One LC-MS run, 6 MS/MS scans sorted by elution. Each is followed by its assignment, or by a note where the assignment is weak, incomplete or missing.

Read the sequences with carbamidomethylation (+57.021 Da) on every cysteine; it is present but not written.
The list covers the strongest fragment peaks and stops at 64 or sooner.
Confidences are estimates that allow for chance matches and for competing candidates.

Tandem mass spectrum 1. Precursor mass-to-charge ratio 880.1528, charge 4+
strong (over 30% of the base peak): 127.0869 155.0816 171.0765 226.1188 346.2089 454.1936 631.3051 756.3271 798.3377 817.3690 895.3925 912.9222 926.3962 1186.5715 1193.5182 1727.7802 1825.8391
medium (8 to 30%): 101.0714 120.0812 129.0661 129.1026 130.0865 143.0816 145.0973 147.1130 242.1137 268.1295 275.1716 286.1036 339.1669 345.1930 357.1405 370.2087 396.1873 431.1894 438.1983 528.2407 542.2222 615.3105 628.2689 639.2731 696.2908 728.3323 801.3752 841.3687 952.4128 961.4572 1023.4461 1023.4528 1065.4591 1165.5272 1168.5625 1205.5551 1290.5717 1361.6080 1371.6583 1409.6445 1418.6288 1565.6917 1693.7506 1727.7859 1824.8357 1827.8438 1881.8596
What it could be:
1) GAP(+15.99)GDRGEP(+15.99)GPP(+15.99)GPAGFAGPP(+15.99)GADGQP(+15.99)GAKGEP(+15.99)GDAGAK, favoured
Peak assignments: 1186.5715 y13, 346.2089 y4, 756.3271 b8, 631.3051 y7, 127.0869 internal GP-CO, 926.3962 b10, 912.9222 y20++, 817.3690 y9, 1193.5182 b13, 155.0816 internal GP, 171.0765 internal P(+15.99)G, 454.1936 internal PP(+15.99)GAD, 226.1188 internal GPA, 628.2689 internal P(+15.99)GDRGE, 120.0812 Imm-F, 1065.4591 b24-NH3++, 101.0714 a2, 728.3323 a8, 1881.8596 y21, 1290.5717 b14, 275.1716 y3, 268.1295 internal P(+15.99)GP, 357.1405 internal AP(+15.99)GD, 1565.6917 b17, 147.1130 y1, 370.2087 internal P(+15.99)GAK, 1824.8357 y20, 339.1669 internal P(+15.99)GPA, 286.1036 internal P(+15.99)GD, 129.1026 y1-H2O, 396.1873 internal P(+15.99)GPAG, 1371.6583 y15, 1693.7506 b19, 1023.4461 b11, 1361.6080 b15, 542.2222 internal P(+15.99)GADGQ, 129.0661 b2, 1727.7859 y19, 130.0865 y1-NH3, 1165.5272 a13, 1418.6288 b16, 438.1983 internal P(+15.99)GPP(+15.99)G, 143.0816 internal P(+15.99)G-CO, 1168.5625 y13-H2O, 242.1137 b3

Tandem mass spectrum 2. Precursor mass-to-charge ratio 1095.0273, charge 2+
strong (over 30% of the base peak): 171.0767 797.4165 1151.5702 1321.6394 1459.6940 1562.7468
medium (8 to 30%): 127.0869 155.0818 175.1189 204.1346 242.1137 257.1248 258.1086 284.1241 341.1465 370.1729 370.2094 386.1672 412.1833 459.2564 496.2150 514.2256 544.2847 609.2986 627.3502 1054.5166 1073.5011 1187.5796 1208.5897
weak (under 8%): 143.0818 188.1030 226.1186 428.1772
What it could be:
1) GEAGALGAP(+15.99)GAP(+15.99)GPP(+15.99)GSP(+15.99)GPAGPTGK, uncertain
Peak assignments: 1321.6394 y15, 797.4165 y9, 1151.5702 y13, 171.0767 internal P(+15.99)G, 1562.7468 y18, 155.0818 internal GP, 242.1137 internal GAP(+15.99), 386.1672 b5, 1054.5166 y12, 258.1086 b3, 459.2564 y5, 609.2986 b8-H2O, 412.1833 internal P(+15.99)GAP(+15.99)G, 1208.5897 y14, 127.0869 internal GP-CO, 204.1346 y2, 627.3502 y7, 428.1772 internal P(+15.99)GSP(+15.99)G, 226.1186 internal GPA, 143.0818 internal P(+15.99)G-CO

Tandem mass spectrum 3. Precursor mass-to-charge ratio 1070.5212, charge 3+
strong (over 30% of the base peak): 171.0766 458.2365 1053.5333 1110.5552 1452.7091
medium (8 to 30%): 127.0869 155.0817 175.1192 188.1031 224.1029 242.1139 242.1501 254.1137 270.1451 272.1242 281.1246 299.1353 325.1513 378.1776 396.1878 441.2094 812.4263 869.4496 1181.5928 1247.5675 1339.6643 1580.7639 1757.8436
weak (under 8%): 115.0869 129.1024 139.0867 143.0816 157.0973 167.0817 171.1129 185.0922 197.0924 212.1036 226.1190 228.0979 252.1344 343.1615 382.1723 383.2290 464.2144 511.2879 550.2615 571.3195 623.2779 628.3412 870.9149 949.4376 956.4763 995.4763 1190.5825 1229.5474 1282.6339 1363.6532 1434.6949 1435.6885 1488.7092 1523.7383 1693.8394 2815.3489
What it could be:
1) GPSGPPGPDGNKGEP(+15.99)GVLGAP(+15.99)GTAGPSGPSGLPGER, favoured
Peak assignments: 1452.7091 y16, 1110.5552 y12, 458.2365 y4, 1053.5333 y11, 171.0766 internal P(+15.99)G, 155.0817 b2, 127.0869 a2, 1181.5928 y13, 270.1451 internal P(+15.99)GV, 1580.7639 y18, 1247.5675 b14, 812.4263 y8, 869.4496 y9, 299.1353 b4, 175.1192 y1, 254.1137 internal P(+15.99)GT-H2O, 272.1242 internal P(+15.99)GT, 281.1246 b4-H2O, 242.1501 internal LGA, 224.1029 b3-H2O, 378.1776 b5-H2O, 242.1139 b3, 441.2094 y4-NH3, 1339.6643 y15, 396.1878 b5, 1757.8436 b20, 628.3412 y6, 956.4763 y10, 143.0816 internal P(+15.99)G-CO, 1282.6339 y14, 226.1190 internal AGP, 464.2144 internal PPGPD, 511.2879 internal P(+15.99)GVLGA, 383.2290 internal P(+15.99)GVL, 343.1615 internal AP(+15.99)GT, 129.1024 internal GV-CO, 185.0922 internal PS, 1435.6885 y16-NH3, 1693.8394 y19, 1523.7383 y17, 571.3195 y5, 550.2615 b7, 167.0817 internal PS-H2O, 252.1344 internal GPP, 171.1129 internal LG, 870.9149 b20-NH3++, 157.0973 internal GV, 1229.5474 b14-H2O, 1434.6949 y16-H2O

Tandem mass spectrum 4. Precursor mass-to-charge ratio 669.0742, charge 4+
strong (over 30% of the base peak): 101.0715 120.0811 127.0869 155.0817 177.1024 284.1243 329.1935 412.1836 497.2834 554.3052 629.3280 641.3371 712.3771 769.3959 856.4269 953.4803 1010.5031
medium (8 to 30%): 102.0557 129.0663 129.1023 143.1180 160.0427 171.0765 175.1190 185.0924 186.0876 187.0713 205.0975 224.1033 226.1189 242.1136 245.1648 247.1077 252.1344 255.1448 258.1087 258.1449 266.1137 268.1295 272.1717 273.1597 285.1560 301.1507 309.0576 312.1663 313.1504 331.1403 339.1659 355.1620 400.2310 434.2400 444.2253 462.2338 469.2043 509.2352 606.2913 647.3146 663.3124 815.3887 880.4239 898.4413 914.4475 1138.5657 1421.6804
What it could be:
1) GFSGLQGPPGPP(+15.99)GSPGEQGPSGASGPAGPR, outside chance
2) GFSGLQGPP(+15.99)GPPGSPGEQGPSGASGPAGPR, outside chance
3) GFSGLQGPPGPPGSP(+15.99)GEQGPSGASGPAGPR, outside chance
These differ only in where the modification sits.
Peak assignments for the leading candidate: 641.3371 y7, 155.0817 internal GP, 120.0811 Imm-F, 497.2834 y5, 953.4803 y11, 769.3959 y9, 127.0869 internal GP-CO, 177.1024 a2, 1010.5031 y12, 856.4269 y10, 554.3052 y6, 284.1243 internal PGE, 101.0715 Imm-Q, 712.3771 y8, 329.1935 y3, 412.1836 internal PGEQ, 205.0975 b2, 242.1136 internal GSP, 434.2400 a5, 400.2310 y4, 224.1033 internal GSP-H2O, 312.1663 y3-NH3, 1421.6804 y16, 331.1403 b4-H2O, 185.0924 internal SP, 171.0765 internal P(+15.99)G, 272.1717 y2, 647.3146 b7, 226.1189 internal GPA, 252.1344 internal GPP, 175.1190 y1, 186.0876 internal QG, 187.0713 internal GE, 102.0557 Imm-E, 266.1137 internal PGE-H2O, 355.1620 internal PP(+15.99)GS, 469.2043 internal PGEQG, 255.1448 y2-NH3, 129.0663 internal GA, 268.1295 internal GPP(+15.99), 898.4413 b10, 1138.5657 y13, 880.4239 b10-H2O, 313.1504 internal PSGA, 258.1449 internal SGL, 258.1087 internal EQ, 462.2338 b5, 444.2253 b5-H2O, 509.2352 internal PGPP(+15.99)GS

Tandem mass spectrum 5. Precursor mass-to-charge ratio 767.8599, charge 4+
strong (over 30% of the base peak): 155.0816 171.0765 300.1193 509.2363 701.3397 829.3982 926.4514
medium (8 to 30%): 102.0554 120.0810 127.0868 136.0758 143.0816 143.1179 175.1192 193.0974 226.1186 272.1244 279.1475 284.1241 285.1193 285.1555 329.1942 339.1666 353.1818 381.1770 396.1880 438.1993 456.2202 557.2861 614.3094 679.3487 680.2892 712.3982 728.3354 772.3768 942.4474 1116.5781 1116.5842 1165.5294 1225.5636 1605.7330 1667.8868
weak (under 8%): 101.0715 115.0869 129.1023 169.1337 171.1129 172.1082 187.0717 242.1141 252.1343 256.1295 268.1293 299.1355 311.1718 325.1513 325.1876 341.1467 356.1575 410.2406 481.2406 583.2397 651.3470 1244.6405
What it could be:
1) GLP(+15.99)GPP(+15.99)GAP(+15.99)GPQGFQGPPGEP(+15.99)GEPGASGPMGPR, outside chance
2) GLPGP(+15.99)P(+15.99)GAP(+15.99)GPQGFQGPPGEP(+15.99)GEPGASGPMGPR, outside chance
3) GLPGP(+15.99)P(+15.99)GAPGPQGFQGPP(+15.99)GEP(+15.99)GEPGASGPMGPR, outside chance
These differ only in where the modification sits.
Peak assignments for the leading candidate: 926.4514 y10, 829.3982 y9, 300.1193 internal GEP(+15.99), 509.2363 internal P(+15.99)GPP(+15.99)GA, 701.3397 y7, 381.1770 internal P(+15.99)GPP(+15.99), 284.1241 internal PGE, 120.0810 Imm-F, 1225.5636 y13, 614.3094 y6, 226.1186 internal PGA, 438.1993 internal P(+15.99)GPP(+15.99)G, 396.1880 internal P(+15.99)GPQ, 557.2861 y5, 772.3768 y8, 102.0554 Imm-E, 175.1192 y1, 1605.7330 y17, 339.1666 internal PP(+15.99)GA, 143.1179 a2, 329.1942 y3, 279.1475 y5++, 101.0715 Imm-Q, 242.1141 internal P(+15.99)GA, 268.1293 internal P(+15.99)GP, 252.1343 internal GPP, 299.1355 internal GAP(+15.99)G, 325.1513 internal GPP(+15.99)G, 341.1467 internal GEPG, 171.1129 b2, 583.2397 internal PGEP(+15.99)GE

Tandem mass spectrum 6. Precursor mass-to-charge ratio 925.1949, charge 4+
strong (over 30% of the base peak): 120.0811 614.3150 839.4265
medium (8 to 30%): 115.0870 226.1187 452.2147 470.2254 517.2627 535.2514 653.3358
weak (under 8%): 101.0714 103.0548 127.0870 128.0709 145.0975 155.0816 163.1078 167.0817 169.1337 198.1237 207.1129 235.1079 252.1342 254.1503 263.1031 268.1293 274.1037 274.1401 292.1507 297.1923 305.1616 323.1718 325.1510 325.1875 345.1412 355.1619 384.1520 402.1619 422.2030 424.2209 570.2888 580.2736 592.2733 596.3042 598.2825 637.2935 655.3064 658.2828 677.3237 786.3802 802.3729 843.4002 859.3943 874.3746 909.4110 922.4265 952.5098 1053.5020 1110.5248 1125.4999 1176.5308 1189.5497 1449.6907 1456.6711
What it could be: none found

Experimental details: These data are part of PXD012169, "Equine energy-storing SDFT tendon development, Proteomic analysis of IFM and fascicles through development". Derived from Equus caballus. Sample details: material: superficial digital flexor tendon fascicles; time: foetus (6-9 months gestation). Digest: trypsin. Measurements were performed with Q Exactive as the instrument.